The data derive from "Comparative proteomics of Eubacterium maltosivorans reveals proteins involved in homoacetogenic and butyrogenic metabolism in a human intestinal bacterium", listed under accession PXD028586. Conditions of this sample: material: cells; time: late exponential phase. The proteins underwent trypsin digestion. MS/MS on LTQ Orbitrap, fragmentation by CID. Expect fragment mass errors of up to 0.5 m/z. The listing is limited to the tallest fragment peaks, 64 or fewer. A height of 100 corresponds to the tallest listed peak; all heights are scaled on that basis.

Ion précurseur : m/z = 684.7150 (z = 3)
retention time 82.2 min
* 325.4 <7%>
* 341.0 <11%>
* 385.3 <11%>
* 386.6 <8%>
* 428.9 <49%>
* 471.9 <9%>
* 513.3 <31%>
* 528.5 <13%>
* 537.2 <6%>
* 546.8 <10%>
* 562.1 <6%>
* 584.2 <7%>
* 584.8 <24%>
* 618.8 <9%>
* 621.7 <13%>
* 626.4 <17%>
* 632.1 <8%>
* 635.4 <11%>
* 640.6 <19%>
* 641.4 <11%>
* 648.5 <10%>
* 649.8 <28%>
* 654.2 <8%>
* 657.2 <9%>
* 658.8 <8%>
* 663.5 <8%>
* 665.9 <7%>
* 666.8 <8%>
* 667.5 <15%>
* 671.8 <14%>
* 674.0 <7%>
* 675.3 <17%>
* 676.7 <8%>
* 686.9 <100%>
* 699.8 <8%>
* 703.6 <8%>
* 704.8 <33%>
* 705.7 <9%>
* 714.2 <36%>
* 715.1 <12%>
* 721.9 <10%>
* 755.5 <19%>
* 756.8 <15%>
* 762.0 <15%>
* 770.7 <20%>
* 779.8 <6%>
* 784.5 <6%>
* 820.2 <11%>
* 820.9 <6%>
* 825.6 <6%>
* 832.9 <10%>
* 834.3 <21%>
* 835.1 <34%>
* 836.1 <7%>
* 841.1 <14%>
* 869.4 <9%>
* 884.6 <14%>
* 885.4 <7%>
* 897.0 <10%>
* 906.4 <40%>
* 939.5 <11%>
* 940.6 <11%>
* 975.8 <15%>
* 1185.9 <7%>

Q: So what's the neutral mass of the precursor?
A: 2051.123 Da [(m/z − 1.00728) × 3].

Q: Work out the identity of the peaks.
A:
  385.3 y3
  513.3 y4
  626.4 y5
  755.5 y6
  884.6 y7
  906.4 y15²⁺
  471.9 b8²⁺
  528.5 b9²⁺
  584.8 b10²⁺
  649.8 b11²⁺
  714.2 b12²⁺
  770.7 b13²⁺
  939.5 b16²⁺
  667.5 b6-NH3
  640.6 b11-H2O²⁺
  704.8 b12-H2O²⁺
  825.6 b14-H2O²⁺

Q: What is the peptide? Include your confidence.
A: LKEQGKEELLEEIQPLR
Reliability: firm

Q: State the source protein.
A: 5,10-methylenetetrahydrofolate reductase (CPZ25_011930, A0A4P9C970), residues 184 to 200.

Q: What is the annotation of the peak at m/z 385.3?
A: The ion y3 gives the peak at m/z 385.3; it corresponds to the last 3 residues (PLR), charge 1+.

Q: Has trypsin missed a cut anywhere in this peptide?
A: 2, C-terminal to K2 and K6.

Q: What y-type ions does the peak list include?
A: y3, y4, y5, y6, y7 and y15.